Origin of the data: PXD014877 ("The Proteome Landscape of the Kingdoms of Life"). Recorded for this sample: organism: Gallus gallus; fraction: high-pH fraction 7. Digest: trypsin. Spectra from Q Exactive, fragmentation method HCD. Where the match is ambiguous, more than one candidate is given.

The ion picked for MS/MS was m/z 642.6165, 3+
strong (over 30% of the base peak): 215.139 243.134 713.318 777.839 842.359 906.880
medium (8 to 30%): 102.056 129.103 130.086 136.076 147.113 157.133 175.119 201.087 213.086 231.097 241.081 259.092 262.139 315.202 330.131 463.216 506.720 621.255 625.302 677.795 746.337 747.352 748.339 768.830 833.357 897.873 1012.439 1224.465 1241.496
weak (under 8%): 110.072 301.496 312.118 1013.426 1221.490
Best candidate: LEEEALNDYRDDSNDK [0.99]
PTMs: none; Formula: C78H120N22O35; Error: -0.5 ppm; Organism: Gallus gallus; Neutral mass: 1924.828 Da
Fragment ions: 215.139 a2 | 842.359 y14++ | 243.134 b2 | 713.318 y12++ | 777.839 y13++ | 906.880 y15++ | 833.357 y14-H2O++ | 621.255 y10++ | 677.795 y11++ | 102.056 Imm-E | 506.720 y8++ | 147.113 y1 | 463.216 y4 | 129.103 y1-H2O | 897.873 y15-H2O++ | 1012.439 y8 | 241.081 int EE-H2O | 259.092 int EE | 1241.496 y10 | 330.131 int EEA | 768.830 y13-H2O++ | 231.097 int EE-CO | 262.139 y2 | 130.086 y1-NH3 | 201.087 int EA | 136.076 Imm-Y | 312.118 int EEA-H2O